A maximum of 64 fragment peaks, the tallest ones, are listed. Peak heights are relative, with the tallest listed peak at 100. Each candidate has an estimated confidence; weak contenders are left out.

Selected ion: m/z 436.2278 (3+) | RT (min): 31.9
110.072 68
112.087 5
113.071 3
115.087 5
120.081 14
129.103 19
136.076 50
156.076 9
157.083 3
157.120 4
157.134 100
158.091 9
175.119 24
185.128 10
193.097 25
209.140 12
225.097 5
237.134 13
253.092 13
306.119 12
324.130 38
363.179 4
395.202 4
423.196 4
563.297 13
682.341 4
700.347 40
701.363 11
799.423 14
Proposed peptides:
1. AIADHVHSLGMR, high, 99%
Mods: none; Bond coverage: 6 of 11; Neutral mass: 1305.662 Da; Residues whose order the peaks leave open: A1-I2, A3-H5, S8-L9, G10-M11
Labelled peaks: 175.119: y1, 363.179: y3, 563.297: y5, 700.347: y6, 799.423: y7, 185.128: b2, 158.091: y1-NH3, 682.341: y6-H2O, 157.134: a2, 209.140: internal HV-CO, 225.097: internal HS, 237.134: internal HV, 253.092: internal DH, 324.130: internal ADH, 395.202: internal HSLG, 423.196: internal ADHV, 110.072: imm. H, 112.087: imm. R-NH3

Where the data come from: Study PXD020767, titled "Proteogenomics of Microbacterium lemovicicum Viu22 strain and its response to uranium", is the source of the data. Species of origin: Microbacterium sp. LEw-1055. Experimental condition: strain: Viu22. Enzyme used for proteolysis: trypsin. MS instrument: Q Exactive HF.